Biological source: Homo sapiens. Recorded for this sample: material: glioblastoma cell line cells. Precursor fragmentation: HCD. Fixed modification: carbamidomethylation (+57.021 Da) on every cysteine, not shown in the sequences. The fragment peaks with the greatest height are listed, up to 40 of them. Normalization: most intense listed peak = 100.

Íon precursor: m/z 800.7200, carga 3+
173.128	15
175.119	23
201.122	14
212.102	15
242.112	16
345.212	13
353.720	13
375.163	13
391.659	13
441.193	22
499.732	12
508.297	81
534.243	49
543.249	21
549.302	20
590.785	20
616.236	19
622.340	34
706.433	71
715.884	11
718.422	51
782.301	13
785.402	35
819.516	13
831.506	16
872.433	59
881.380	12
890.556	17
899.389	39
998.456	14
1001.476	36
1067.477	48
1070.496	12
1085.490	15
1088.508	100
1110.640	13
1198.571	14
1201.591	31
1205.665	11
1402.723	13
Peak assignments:
| m/z | ion |
|---|---|
| 175.119 | y1+ +R |
| 508.297 | y4+ +PHV |
| 622.340 | y5+ +N |
| 785.402 | y6+ +Y |
| 872.433 | y7+ +S |
| 1001.476 | y8+ +E |
| 1088.508 | y9+ +S |
| 1201.591 | y10+ +L |
| 616.236 | b5+ |
| 899.389 | b8+ +PSV |
| 998.456 | b9+ +V |
| 1085.490 | b10+ +S |
| 1198.571 | b11+ +L |
| 1070.496 | y9-H2O+ |
| 881.380 | b8-H2O+ |
| 1067.477 | b10-H2O+ |
| 173.128 | SL-CO internal |
| 201.122 | SL internal |
| 212.102 | NP internal |
| 375.163 | YNP internal |
Sequence: TPEQCPSVVSLLSESYNPHVR at M+1 (90%)
Formula: C103H163N29O35S
Explained intensity: 59%
From protein: 26S proteasome non-ATPase regulatory subunit 1 (PSMD1, Q99460)
Protein's organism: Homo sapiens
Residues whose order the peaks leave open: T1-C5, P6-V8, P18-V20